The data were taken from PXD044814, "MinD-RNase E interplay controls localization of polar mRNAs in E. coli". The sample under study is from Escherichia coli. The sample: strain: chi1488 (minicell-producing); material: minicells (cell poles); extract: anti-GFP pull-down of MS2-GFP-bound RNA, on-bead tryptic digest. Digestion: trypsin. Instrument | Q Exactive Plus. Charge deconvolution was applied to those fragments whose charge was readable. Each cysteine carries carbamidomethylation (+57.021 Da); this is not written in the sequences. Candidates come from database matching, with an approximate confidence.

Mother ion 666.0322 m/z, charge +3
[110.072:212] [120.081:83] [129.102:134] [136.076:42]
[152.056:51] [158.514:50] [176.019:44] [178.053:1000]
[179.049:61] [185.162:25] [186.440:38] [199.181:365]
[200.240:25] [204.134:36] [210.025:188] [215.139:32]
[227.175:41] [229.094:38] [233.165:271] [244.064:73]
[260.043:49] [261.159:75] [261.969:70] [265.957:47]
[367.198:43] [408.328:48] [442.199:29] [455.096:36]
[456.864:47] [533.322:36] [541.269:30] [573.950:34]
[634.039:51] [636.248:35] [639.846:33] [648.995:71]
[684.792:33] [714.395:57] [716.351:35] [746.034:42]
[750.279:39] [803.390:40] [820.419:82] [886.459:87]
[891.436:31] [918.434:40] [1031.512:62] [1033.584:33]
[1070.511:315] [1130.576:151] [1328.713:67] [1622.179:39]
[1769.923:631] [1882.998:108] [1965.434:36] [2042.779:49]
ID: ILNNNVVVVIDDQQREK
How sure: high
Modified residues: none | Chemical formula: C85H146N26O29 | Precursor error: -0.1 ppm | Explained intensity: 31% | Bond coverage: 8 of 16 | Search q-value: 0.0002 | Protein: Cryptic beta-glucoside bgl operon antiterminator (bglG, P11989) | Protein's organism: Escherichia coli | Order taken from the database: D12-K17
Ion assignments:
* 803.39 = y6
* 918.43 = y7
* 1031.51 = y8
* 1130.58 = y9
* 1328.71 = y11
* 714.40 = y12 2+
* 1769.92 = y15
* 1883.00 = y16
* 227.18 = b2
* 129.10 = y1-H2O
* 199.18 = a2